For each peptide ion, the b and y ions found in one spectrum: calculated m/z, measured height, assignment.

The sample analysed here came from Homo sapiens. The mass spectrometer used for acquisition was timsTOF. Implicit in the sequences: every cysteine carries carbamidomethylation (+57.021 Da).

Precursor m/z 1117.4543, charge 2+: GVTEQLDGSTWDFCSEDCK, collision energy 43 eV
307.143 = 82 "y2"
387.187 = 60 "b4"
422.170 = 30 "y3"
515.246 = 60 "b5"
551.213 = 52 "y4"
628.330 = 100 "b6"
638.245 = 52 "y5"
743.357 = 32 "b7"
798.276 = 28 "y6"
800.378 = 64 "b8"
887.411 = 29 "b9"
988.458 = 27 "b10"
1060.371 = 45 "y8"
1174.537 = 36 "b11"
1246.450 = 36 "y9"
1491.552 = 24 "y12"
1606.578 = 32 "y13"

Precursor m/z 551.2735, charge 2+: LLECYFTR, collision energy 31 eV
276.167 = 15 "y2"
356.218 = 10 "b3"
423.235 = 48 "y3"
586.298 = 44 "y4"
746.329 = 74 "y5"
875.372 = 100 "y6"
988.456 = 29 "y7"

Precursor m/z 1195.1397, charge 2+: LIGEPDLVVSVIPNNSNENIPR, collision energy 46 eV
385.256 = 98 "y3"
499.299 = 68 "y4"
738.403 = 96 "b7"
742.384 = 46 "y6"
837.472 = 78 "b8"
943.459 = 93 "y8"
1023.572 = 100 "b10"
1122.641 = 61 "b11"
1154.555 = 83 "y10"
1235.725 = 37 "b12"
1267.639 = 84 "y11"
1366.707 = 42 "y12"
1453.739 = 36 "y13"
1552.808 = 41 "y14"